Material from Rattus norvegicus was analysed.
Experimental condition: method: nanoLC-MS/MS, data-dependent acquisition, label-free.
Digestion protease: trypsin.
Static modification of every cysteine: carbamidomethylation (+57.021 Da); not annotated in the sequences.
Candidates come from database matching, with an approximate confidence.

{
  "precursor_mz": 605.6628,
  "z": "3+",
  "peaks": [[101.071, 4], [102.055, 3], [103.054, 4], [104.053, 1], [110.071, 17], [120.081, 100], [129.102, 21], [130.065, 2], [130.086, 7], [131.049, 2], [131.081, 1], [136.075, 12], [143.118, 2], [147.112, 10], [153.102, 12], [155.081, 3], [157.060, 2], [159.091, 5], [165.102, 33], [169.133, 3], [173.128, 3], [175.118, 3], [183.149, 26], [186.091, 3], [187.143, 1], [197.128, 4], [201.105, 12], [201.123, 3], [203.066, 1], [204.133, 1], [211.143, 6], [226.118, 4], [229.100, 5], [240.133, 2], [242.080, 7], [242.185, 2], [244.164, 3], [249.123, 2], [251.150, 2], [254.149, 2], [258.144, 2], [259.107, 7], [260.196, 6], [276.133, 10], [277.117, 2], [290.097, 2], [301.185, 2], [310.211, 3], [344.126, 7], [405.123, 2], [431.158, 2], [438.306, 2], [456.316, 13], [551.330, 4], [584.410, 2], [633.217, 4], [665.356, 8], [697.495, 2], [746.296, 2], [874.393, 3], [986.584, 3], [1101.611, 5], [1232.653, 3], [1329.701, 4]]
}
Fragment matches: 147.11 (y1) | 260.20 (y2) | 456.32 (y4) | 584.41 (y5) | 697.50 (y6) | 986.58 (y9) | 1101.61 (y10) | 1232.65 (y11) | 1329.70 (y12) | 665.36 (y12++) | 276.13 (b2) | 129.10 (y1-H2O) | 130.09 (y1-NH3) | 242.19 (y2-H2O) | 438.31 (y4-H2O) | 259.11 (b2-NH3) | 169.13 (int. PV-CO) | 183.15 (int. PI-CO) | 197.13 (int. PV) | 201.11 (int. PM-CO) | 203.07 (int. DS) | 211.14 (int. PI) | 226.12 (int. QP) | 229.10 (int. PM) | 290.10 (int. DSS) | 310.21 (int. PVL) | 344.13 (int. PMD) | 405.12 (int. DSSD) | 431.16 (int. PMDS) | 633.22 (int. PMDSSD) | 101.07 (imm. Q) | 104.05 (imm. M) | 120.08 (imm. F)
Best candidate: FQPIPMDSSDLKPVLK
Conf.: confident
Modified residues: none | Chemical formula: C83H135N19O24S | Calculated monoisotopic mass: 1813.9648 Da | Intensity explained: 67% | Backbone bonds with an ion: 10 of 15 | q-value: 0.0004 | Measured neutral mass: 1813.967 Da | Order not shown by the fragments: F1-Q2, P3-I4, S8-D10, P13-V14